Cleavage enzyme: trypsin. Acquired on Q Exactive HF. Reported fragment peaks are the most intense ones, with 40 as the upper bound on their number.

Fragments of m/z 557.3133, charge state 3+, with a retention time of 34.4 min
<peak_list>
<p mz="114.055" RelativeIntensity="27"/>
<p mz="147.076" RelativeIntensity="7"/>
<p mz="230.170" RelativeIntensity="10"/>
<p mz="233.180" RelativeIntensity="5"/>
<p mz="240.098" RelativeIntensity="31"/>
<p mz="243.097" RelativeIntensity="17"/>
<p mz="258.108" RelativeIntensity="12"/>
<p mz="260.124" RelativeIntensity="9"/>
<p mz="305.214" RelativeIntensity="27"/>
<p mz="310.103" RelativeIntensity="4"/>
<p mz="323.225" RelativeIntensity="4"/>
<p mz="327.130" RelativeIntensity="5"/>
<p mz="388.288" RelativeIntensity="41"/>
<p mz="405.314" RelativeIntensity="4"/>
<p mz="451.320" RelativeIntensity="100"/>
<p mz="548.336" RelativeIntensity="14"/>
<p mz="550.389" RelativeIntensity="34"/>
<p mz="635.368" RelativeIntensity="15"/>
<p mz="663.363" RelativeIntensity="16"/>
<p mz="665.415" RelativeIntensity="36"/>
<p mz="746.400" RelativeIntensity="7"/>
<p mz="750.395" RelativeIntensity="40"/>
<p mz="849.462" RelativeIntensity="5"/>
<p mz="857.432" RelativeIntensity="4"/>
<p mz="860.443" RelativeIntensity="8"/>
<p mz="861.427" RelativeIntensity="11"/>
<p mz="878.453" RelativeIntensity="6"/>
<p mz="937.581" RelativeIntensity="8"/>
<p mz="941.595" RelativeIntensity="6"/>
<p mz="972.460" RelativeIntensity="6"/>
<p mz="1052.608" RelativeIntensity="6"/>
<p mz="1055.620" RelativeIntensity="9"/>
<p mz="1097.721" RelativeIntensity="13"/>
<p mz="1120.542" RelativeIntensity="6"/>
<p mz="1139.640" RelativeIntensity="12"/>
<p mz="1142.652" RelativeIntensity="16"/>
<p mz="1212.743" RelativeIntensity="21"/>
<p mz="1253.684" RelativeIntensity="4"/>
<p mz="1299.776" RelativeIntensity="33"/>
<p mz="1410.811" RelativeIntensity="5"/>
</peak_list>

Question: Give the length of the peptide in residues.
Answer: It contains 9 residues.

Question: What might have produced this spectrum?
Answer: (+42.01)-AEQSDK(+304.21)DVK(+304.21)
ID confidence: high, 99%

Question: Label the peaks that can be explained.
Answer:
114.055 b1
240.098 internal-EQ-H2O
243.097 b2
258.108 internal-EQ
305.214 whole tag
451.320 y1
548.336 internal-DK(+304.21)
550.389 y2
635.368 internal-SDK(+304.21)
663.363 internal-DK(+304.21)D
665.415 y3
750.395 internal-SDK(+304.21)D
1097.721 y4
1120.542 b7
1212.743 y5
1299.776 y6
1410.811 y7-NH3